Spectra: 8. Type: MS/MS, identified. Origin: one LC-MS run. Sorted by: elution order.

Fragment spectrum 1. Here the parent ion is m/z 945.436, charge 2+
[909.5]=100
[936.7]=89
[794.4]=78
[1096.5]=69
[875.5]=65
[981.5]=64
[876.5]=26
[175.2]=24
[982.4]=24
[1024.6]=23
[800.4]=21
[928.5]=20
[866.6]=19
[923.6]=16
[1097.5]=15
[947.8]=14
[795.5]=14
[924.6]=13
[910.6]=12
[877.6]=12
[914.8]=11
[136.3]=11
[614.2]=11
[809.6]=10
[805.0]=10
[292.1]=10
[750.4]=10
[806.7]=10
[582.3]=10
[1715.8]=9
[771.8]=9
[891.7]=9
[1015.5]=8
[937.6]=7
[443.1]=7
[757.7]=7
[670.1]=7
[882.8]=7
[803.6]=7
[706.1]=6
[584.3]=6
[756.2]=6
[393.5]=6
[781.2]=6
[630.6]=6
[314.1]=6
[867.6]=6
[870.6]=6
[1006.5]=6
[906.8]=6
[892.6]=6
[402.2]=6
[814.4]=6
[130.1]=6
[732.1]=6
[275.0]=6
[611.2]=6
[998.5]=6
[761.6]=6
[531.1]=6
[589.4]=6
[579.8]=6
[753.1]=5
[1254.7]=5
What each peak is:
175.2	y1 +R
402.2	y4 +AGV
794.4	y7 +YTQ
909.5	y8 +D
1024.6	y9 +D
1254.7	y11 +TE
706.1	y12^2+ +R
292.1	b2 +YQ
866.6	b7
981.5	b8 +D
1096.5	b9 +D
1715.8	b15
1006.5	y9-H2O
936.7	p-H2O^2+
795.5	y7 M+1
867.6	b7 M+1
910.6	y8 M+1
982.4	b8 M+1
1097.5	b9 M+1
Best match: YQTSRTEDDYTQAGVR
Match confidence: secure, 99%
Lower-ranked matches: n/a

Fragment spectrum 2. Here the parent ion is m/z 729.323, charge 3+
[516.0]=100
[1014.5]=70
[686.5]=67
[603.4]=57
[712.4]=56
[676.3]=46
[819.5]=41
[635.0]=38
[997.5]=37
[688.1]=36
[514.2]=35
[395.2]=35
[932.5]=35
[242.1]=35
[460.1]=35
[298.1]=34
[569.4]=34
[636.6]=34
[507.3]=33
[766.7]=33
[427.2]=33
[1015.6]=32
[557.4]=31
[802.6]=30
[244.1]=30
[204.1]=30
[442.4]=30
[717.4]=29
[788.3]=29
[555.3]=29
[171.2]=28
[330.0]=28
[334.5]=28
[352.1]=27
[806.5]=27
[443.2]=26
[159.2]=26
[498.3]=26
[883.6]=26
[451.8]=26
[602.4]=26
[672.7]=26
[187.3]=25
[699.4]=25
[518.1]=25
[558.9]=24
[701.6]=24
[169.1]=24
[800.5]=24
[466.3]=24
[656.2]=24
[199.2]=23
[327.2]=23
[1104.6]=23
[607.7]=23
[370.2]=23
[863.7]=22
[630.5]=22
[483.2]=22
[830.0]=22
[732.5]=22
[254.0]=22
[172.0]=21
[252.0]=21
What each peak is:
204.1	y2 +NA
717.4	y7
788.3	y8 +A
1014.5	y10 +PE
244.1	b2 +EN
516.0	b11^2+
819.5	b18^2+
370.2	b4-H2O
656.2	b8-H2O
1015.6	y10 M+1
Best match: ENGSAGASQVEAAPEAPASEENA
Match confidence: probable, 90%
Lower-ranked matches: n/a

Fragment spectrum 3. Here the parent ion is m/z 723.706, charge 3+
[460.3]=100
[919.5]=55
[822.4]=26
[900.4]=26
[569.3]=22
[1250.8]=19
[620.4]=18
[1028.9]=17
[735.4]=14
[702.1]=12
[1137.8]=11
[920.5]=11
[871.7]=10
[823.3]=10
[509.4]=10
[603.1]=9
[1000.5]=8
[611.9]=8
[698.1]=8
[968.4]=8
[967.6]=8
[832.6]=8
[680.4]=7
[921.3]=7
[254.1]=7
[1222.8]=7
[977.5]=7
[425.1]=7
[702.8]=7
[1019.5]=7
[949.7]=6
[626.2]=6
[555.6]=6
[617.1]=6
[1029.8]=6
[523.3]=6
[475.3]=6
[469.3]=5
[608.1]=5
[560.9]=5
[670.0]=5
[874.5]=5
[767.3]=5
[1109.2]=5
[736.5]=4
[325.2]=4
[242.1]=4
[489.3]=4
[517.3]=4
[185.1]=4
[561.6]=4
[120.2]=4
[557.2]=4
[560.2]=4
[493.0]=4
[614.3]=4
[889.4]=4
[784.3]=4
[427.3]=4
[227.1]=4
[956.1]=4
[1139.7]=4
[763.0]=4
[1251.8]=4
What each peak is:
620.4	y6
735.4	y7 +D
822.4	y8 +S
919.5	y9 +P
460.3	y9^2+
967.6	b10
1137.8	b12 +LG
569.3	b12^2+
1250.8	b13 +L
832.6	b18^2+
736.5	y7 M+1
823.3	y8 M+1
920.5	y9 M+1
1251.8	b13 M+1
Best match: VGTVGNRPGELGLPSDGGPAYR
Match confidence: probable, 90%
Lower-ranked matches: n/a

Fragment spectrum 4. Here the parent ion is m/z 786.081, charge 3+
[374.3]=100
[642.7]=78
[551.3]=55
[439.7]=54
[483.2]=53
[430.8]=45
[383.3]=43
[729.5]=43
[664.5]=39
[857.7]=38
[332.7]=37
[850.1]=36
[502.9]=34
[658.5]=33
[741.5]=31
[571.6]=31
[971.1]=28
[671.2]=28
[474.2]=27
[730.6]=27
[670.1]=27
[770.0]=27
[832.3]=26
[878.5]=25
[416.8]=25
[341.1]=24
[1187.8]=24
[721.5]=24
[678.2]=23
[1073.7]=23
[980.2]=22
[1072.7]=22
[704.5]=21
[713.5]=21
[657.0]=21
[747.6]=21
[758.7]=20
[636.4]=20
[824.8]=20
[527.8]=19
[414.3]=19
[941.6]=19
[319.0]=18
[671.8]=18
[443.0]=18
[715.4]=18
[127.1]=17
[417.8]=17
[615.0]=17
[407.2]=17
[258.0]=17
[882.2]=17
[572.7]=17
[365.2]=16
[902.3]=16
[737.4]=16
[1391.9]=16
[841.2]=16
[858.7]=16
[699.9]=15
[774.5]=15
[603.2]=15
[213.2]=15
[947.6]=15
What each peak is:
658.5	y6
729.5	y7 +A
857.7	y9 +GA
1072.7	y12 +GGT
1187.8	y13 +D
414.3	b4
551.3	b5 +H
664.5	b6 +I
332.7	b6^2+
383.3	b7^2+ +T
878.5	b8 +I
439.7	b8^2+
483.2	b9^2+ +S
850.1	b18^2+
941.6	y10-NH3
527.8	y12-H2O^2+
947.6	b9-H2O
741.5	b15-H2O^2+
770.0	b16-H2O^2+
841.2	b18-H2O^2+
636.4	a6
642.7	b12^2+ or y20-H2O^3+
699.9	b14^2+ or b22^3+
737.4	a7 or b23^3+
858.7	y9 M+1
Best match: ARADHITISGFDGGTGAAPLTSIK
Match confidence: secure, 99%
Lower-ranked matches: n/a

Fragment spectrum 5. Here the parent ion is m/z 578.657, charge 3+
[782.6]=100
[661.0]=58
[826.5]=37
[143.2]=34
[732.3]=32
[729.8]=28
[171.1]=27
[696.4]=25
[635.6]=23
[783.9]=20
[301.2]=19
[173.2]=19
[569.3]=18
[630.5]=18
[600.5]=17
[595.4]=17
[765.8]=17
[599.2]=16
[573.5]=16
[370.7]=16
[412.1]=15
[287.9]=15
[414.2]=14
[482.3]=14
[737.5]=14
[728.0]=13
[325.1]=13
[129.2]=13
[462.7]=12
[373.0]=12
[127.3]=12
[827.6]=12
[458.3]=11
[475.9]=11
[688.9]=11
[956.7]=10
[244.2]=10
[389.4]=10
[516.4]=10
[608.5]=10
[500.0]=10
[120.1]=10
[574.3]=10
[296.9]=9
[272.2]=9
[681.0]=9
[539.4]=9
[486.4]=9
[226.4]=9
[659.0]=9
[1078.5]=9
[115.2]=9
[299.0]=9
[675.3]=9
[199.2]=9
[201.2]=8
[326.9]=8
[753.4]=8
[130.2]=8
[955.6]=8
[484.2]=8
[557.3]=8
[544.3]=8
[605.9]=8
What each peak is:
201.2	y3^2+ +ILR
826.5	y7
482.3	y8^2+ +H
1078.5	y9 +D
661.0	y11^2+ +LE
696.4	y12^2+ +A
732.3	y13^2+ +A
782.6	y14^2+ +T
171.1	b2 +AV
272.2	b3 +T
414.2	b5 +AA
484.2	y4-H2O
143.2	a2
244.2	a3
827.6	y7 M+1
Best match: AVTAALEDHPNITILR
Match confidence: secure, 99%
Lower-ranked matches: n/a

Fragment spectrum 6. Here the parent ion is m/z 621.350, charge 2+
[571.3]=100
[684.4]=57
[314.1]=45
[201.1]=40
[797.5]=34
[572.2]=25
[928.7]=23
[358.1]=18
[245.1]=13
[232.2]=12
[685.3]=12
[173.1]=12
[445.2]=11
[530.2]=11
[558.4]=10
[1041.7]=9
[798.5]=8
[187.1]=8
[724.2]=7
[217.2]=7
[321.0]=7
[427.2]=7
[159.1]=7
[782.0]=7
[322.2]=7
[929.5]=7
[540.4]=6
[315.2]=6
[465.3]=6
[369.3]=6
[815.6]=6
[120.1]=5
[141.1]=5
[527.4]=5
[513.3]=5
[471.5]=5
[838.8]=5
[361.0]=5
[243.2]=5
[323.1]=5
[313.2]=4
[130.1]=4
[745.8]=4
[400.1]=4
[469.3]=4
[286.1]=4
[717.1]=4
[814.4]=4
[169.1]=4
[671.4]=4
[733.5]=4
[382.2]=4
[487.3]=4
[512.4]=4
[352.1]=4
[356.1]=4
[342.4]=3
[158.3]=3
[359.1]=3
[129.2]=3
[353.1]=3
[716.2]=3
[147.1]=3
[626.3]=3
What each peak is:
232.2	y2 +GR
571.3	y5 +PIE
684.4	y6 +L
797.5	y7 +L
928.7	y8 +M
1041.7	y9 +L
201.1	b2 +AE
314.1	b3 +L
445.2	b4 +M
558.4	b5 +L
671.4	b6 +L
427.2	b4-H2O
173.1	a2
530.2	a5
572.2	y5 M+1
685.3	y6 M+1
798.5	y7 M+1
929.5	y8 M+1
Best match: AELMLLPIEGR
Match confidence: secure, 99%
Lower-ranked matches: n/a

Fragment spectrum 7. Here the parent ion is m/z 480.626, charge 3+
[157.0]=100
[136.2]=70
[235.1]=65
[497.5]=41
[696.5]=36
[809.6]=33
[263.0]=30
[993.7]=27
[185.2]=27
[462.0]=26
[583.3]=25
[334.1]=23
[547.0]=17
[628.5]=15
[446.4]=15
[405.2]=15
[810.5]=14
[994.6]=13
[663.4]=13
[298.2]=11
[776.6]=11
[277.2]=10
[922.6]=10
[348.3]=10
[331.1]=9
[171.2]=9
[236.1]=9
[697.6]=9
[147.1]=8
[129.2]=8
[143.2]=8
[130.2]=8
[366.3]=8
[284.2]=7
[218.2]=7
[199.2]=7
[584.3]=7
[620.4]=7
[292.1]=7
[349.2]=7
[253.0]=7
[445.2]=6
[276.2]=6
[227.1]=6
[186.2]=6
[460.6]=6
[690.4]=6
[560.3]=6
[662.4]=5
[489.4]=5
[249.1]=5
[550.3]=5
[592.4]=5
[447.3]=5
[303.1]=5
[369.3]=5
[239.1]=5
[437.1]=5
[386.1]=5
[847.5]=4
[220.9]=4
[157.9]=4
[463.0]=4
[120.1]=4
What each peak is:
147.1	y1 +K
218.2	y2 +A
331.1	y3 +I
446.4	y4 +D
583.3	y5 +H
696.5	y6 +L
809.6	y7 +L
405.2	y7^2+
922.6	y8 +I
462.0	y8^2+
993.7	y9 +A
497.5	y9^2+
547.0	y10^2+ +V
628.5	y11^2+ +Y
185.2	b2 +AL
348.3	b3 +Y
129.2	y1-H2O
157.0	a2
136.2	imm Y
584.3	y5 M+1
697.6	y6 M+1
810.5	y7 M+1
Best match: ALYVAILLHDIAK
Match confidence: secure, 99%
Lower-ranked matches: n/a

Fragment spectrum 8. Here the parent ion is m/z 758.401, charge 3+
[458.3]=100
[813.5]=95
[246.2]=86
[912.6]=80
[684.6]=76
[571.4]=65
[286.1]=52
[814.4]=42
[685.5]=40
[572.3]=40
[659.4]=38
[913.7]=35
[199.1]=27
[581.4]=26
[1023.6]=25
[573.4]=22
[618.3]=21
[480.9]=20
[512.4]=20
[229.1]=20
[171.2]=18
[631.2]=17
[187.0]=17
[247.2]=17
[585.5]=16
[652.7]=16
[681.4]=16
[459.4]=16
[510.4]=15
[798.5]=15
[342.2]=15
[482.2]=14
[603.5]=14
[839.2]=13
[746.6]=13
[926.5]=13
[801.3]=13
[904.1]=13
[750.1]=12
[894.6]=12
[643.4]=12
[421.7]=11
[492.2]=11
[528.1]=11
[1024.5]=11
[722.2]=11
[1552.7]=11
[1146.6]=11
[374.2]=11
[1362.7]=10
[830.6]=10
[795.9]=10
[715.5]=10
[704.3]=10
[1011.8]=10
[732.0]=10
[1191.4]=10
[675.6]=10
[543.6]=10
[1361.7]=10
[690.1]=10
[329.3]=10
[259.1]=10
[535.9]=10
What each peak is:
246.2	y2 +AR
684.6	y6
813.5	y7 +E
912.6	y8 +V
329.3	b3 +AKE
830.6	b7
1361.7	b12
681.4	b12^2+
894.6	y8-H2O
286.1	b5^2+ or y5^2+
458.3	y4 or b4
571.4	y5 or b5
685.5	y6 M+1
814.4	y7 M+1
913.7	y8 M+1
Best match: AKEELMQFDGLVVEILPDAR
Match confidence: probable, 90%
Lower-ranked matches: n/a

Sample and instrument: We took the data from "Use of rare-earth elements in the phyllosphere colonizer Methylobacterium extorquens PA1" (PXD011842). Organism: Methylorubrum extorquens PA1. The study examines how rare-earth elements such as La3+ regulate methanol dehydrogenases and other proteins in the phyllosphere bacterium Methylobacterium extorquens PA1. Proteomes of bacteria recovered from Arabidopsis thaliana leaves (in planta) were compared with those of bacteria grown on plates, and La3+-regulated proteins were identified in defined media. The sample: strain: PA1; material: bacterial cells. The digesting enzyme was trypsin. Fragment spectra were generated by HCD and measured on Orbitrap Fusion. Fragment masses are of low resolution, good to about 0.5 m/z.